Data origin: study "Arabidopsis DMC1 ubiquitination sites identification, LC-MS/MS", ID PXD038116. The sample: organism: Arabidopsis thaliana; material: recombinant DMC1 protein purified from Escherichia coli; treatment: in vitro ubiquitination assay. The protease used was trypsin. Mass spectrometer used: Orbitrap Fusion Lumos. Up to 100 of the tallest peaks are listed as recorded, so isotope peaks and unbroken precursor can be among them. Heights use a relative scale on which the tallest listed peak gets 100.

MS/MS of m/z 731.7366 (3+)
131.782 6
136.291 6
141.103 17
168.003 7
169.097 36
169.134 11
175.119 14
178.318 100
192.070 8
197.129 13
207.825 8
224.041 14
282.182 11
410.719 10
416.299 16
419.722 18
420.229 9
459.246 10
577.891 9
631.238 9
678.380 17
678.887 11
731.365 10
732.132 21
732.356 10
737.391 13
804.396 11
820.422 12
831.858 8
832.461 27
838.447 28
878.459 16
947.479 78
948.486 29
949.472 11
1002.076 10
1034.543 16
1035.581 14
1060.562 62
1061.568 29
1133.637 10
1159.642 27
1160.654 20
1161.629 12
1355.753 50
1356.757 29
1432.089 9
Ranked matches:
1. PAIGVGAGNTPVVIDETADIKR	99%
Formula: C95H161N27O32
Backbone bonds with an ion: 11 of 21
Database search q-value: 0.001
Precursor neutral mass: 2192.188 Da
Order not fixed by the main ion series: P1-A2, G4-V5, G6-N9, P11-V12, E16-D19, I20-K21
Peak annotations:
* 141.103 = a2
* 169.097 = b2
* 169.134 = internal PV-CO
* 175.119 = y1
* 197.129 = internal PV
* 282.182 = b3
* 416.299 = y3
* 678.380 = y12^2
* 678.887 = y12^2 M+1
* 737.391 = b9
* 820.422 = b10-H2O
* 832.461 = y7
* 838.447 = b10
* 878.459 = y17^2
* 947.479 = y8
* 948.486 = y8 M+1
* 1060.562 = y9
* 1061.568 = y9 M+1
* 1133.637 = b13
* 1159.642 = y10
* 1160.654 = y10 M+1
* 1355.753 = y12
* 1356.757 = y12 M+1